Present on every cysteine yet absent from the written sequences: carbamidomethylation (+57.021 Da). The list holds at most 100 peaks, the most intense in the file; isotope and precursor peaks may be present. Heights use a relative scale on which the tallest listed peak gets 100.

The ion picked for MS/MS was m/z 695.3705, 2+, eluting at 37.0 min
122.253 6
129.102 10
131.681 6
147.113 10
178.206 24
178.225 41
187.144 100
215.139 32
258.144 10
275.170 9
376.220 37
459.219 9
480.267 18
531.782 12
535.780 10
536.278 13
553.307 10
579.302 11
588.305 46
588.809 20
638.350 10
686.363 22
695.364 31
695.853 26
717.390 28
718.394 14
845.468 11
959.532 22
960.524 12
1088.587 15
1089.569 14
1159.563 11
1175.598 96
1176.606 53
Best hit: TLSEK[GG]NNITQK - confident
Mods: a diglycine remnant of ubiquitin on K5
Chemical formula: C57H100N18O22
Calculated monoisotopic mass: 1388.7260 Da
Error: +0.4 ppm
Backbone bonds with an ion: 6 of 10
From protein: DNA-dependent protein kinase catalytic subunit (PRKDC, P78527)
Residues: 2825-2835
Protein's organism: Homo sapiens
Observed mass: 1388.726 Da
Ions assigned:
129.102 → y1-H2O
147.113 → y1
187.144 → a2
215.139 → b2
258.144 → y2-NH3
275.170 → y2
376.220 → y3
459.219 → int. SEK[GG]
480.267 → y7++
535.780 → y8-H2O++
536.278 → y8-NH3++
579.302 → y9-H2O++
588.305 → y9++
588.809 → y9++ M+1
686.363 → precursor-H2O++
717.390 → y6
718.394 → y6 M+1
959.532 → y7
1175.598 → y9
1176.606 → y9 M+1

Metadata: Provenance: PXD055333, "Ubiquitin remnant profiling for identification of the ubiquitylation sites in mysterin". This one is from Homo sapiens. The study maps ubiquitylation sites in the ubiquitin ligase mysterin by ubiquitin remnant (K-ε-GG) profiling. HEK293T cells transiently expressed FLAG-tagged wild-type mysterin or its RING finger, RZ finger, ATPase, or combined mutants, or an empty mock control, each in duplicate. Peptides were produced with trypsin as the protease. Mass spectrometer Orbitrap Fusion Lumos, fragmentation HCD.